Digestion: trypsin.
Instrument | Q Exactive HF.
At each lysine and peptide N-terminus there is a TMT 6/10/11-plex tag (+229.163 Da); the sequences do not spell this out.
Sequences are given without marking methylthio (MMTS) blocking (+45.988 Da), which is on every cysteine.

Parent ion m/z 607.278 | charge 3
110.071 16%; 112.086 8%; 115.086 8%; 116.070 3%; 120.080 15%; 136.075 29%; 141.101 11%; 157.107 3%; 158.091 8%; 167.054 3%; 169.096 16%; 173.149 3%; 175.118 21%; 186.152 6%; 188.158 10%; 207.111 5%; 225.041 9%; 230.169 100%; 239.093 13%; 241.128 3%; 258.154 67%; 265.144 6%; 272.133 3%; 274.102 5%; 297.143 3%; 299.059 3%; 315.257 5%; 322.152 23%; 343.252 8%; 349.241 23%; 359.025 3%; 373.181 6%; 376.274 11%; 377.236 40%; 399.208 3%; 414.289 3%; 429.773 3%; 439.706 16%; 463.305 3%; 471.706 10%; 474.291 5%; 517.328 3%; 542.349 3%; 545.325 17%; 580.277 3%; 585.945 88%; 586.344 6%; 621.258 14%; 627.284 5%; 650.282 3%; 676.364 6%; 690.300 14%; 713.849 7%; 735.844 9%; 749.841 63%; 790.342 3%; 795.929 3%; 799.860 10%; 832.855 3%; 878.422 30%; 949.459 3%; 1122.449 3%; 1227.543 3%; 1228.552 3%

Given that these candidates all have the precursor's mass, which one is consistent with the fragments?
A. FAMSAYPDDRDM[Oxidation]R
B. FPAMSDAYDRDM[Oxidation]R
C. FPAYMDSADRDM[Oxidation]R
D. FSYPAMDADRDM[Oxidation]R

B, sequence FPAMSDAYDRDM[Oxidation]R.

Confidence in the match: 99%
Labelled peaks:
m/z 175.118: y1
m/z 322.152: y2
m/z 297.143: y4++
m/z 471.706: y7++
m/z 377.236: b1
m/z 474.291: b2
m/z 545.325: b3
m/z 676.364: b4
m/z 878.422: b6
m/z 949.459: b7
m/z 1227.543: b9
m/z 749.841: b11++
m/z 157.107: y1-H2O
m/z 158.091: y1-NH3
m/z 258.154: y2-CH4SO
m/z 373.181: y3-CH4SO
m/z 265.144: y4-CH4SO++
m/z 690.300: y5-H2O
m/z 439.706: y7-CH4SO++
m/z 349.241: a1
m/z 517.328: a3
m/z 585.945: prec-CH4SO+++
m/z 274.102: int. SDA
m/z 112.086: Imm-R-NH3
m/z 120.080: Imm-F
m/z 136.075: Imm-Y
m/z 230.169: cleaved tag
m/z 1228.552: b9 13C